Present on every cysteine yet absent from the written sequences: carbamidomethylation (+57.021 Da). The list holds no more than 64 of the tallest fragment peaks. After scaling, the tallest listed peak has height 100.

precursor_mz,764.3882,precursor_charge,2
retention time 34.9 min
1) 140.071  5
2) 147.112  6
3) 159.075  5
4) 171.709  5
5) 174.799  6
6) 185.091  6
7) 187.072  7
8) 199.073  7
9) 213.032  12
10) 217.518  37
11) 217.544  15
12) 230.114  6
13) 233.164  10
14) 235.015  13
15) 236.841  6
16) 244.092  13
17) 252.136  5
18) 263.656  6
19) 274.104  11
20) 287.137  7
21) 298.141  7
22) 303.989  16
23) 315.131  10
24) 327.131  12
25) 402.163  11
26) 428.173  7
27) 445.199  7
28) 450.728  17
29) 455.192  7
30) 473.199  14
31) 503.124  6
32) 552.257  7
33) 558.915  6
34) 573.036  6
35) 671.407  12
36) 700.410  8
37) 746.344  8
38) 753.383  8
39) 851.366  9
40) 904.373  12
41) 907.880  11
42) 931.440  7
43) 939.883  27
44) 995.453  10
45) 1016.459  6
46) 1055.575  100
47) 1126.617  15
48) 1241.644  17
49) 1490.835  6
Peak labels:
147.112  y1
671.407  y7
1055.575  y11
1126.617  y12
1241.644  y13
159.075  b2
287.137  b3
402.163  b4
473.199  b5
455.192  b5-H2O
298.141  internal EAP
315.131  internal AQD
Peptide call: SAQDAPSEAPTAVGVK
ID confidence: fairly high, 90%
PTMs: none
Elemental formula: C64H106N18O25
Calculated mass: 1526.7577 Da
Explained intensity: 36%
Bonds covered: 6 of 15
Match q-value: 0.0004
Protein match: Contactin-1 (CNTN1, Q28106)
Residues: 803-818
Observed mass: 1526.762 Da
Specificity: one end was not made by the enzyme
Order not shown by the fragments: S1-A2, P6-A9, P10-V15

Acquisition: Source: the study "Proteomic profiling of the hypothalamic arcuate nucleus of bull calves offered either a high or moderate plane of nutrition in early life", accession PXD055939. The sample was obtained from Bos taurus. Conditions of this sample: material: hypothalamic arcuate nucleus. Proteolysis was carried out with trypsin. Acquisition details: instrument Q Exactive HF, fragmentation HCD.